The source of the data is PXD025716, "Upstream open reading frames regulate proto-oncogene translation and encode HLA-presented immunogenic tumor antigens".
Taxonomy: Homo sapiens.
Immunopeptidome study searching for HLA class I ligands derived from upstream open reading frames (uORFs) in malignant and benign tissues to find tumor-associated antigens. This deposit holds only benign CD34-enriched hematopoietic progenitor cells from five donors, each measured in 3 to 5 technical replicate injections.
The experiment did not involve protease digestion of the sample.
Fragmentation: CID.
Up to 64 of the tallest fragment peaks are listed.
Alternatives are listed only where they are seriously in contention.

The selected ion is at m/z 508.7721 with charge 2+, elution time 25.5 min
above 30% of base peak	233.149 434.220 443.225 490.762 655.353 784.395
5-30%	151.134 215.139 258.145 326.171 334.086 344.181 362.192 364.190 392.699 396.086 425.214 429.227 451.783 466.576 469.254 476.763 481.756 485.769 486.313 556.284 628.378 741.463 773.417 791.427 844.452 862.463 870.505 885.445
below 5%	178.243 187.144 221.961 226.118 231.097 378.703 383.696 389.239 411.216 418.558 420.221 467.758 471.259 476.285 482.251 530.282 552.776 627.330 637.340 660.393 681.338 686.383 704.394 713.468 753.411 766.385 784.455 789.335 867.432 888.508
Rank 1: GPASRSVETL
Posterior probability: 0.99
Elemental formula: C42H73N13O16
Precursor error: -0.2 ppm
Backbone bonds with an ion: 8 of 9
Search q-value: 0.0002
Precursor neutral mass: 1015.530 Da
Stretches of unproven order: G1-P2
Labelled peaks: 215.139 y2-18; 226.118 b3; 231.097 int(ET); 233.149 y2; 344.181 y3-18; 362.192 y3; 383.696 b8-18^2; 392.699 b8^2; 434.220 b9-18^2; 443.225 b9^2; 469.254 b5; 471.259 y9-18^2; 530.282 y5-18; 556.284 b6; 637.340 b7-18; 655.353 b7; 686.383 y6-18; 704.394 y6; 766.385 b8-18; 773.417 y7-18; 784.395 b8; 791.427 y7; 844.452 y8-18; 862.463 y8; 867.432 b9-18; 885.445 b9